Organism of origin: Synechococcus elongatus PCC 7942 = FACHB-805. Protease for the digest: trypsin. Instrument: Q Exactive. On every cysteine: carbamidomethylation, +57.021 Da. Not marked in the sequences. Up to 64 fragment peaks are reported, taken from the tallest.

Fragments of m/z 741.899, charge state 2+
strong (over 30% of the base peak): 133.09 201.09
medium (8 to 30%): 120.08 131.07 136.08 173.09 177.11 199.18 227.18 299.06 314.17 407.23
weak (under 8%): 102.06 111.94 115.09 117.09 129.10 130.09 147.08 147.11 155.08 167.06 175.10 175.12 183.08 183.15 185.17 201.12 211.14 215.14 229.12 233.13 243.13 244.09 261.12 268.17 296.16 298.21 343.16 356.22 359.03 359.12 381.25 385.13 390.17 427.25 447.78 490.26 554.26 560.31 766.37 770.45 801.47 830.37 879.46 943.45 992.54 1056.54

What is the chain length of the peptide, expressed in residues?
Length: 12 residues.

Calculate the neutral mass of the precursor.
From (m/z − 1.00728) × 2 we get 1481.783 Da.

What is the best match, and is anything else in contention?
EALILLEFM[+15.9949]PYK
Estimated confidence: secure

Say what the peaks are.
m/z 102.06: a1
m/z 120.08: imm F
m/z 129.10: y1-H2O
m/z 130.09: y1-NH3
m/z 136.08: imm Y
m/z 147.11: y1
m/z 173.09: a2
m/z 183.08: b2-H2O
m/z 201.09: b2
m/z 296.16: b3-H2O
m/z 298.21: int(ALI)
m/z 314.17: b3
m/z 356.22: int(LLE)
m/z 407.23: y3
m/z 427.25: b4
m/z 490.26: y4-CH4SO
m/z 554.26: y4
m/z 766.37: y6-CH4SO
m/z 830.37: y6
m/z 879.46: y7-CH4SO
m/z 943.45: y7
m/z 992.54: y8-CH4SO
m/z 1056.54: y8